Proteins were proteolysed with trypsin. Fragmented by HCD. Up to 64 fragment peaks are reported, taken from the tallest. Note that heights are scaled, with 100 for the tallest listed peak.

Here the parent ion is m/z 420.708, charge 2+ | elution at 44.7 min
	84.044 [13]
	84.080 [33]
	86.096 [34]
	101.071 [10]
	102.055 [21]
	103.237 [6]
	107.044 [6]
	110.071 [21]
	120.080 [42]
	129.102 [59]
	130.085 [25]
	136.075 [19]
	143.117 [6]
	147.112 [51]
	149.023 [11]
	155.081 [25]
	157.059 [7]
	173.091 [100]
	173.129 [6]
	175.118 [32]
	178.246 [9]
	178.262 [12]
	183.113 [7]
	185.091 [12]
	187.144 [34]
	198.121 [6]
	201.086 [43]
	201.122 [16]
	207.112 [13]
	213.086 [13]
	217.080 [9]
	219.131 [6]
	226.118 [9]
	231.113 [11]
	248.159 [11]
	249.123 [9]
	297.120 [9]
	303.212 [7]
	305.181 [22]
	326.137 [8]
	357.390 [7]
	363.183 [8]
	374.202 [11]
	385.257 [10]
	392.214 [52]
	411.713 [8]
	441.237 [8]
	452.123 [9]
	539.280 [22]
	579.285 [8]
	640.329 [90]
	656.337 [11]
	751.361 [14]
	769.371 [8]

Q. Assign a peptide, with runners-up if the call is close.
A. AETFSGTK
Conf.: 99%
Competing matches: none close

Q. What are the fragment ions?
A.
mz,ion
147.112,y1 +K
248.159,y2 +T
305.181,y3 +G
392.214,y4 +S
539.280,y5 +F
640.329,y6 +T
769.371,y7 +E
201.086,b2 +AE
129.102,y1-H2O
130.085,y1-NH3
374.202,y4-H2O
751.361,y7-H2O
173.091,a2
231.113,int(TF-H2O)
249.123,int(TF)
84.044,E-H2O immonium
84.080,K-NH3 immonium
102.055,E immonium
120.080,F immonium

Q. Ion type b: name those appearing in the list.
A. b2.

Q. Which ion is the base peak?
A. m/z 173.091 is assigned as a2, that is, the first 2 residues (AE), charge 1+, minus CO.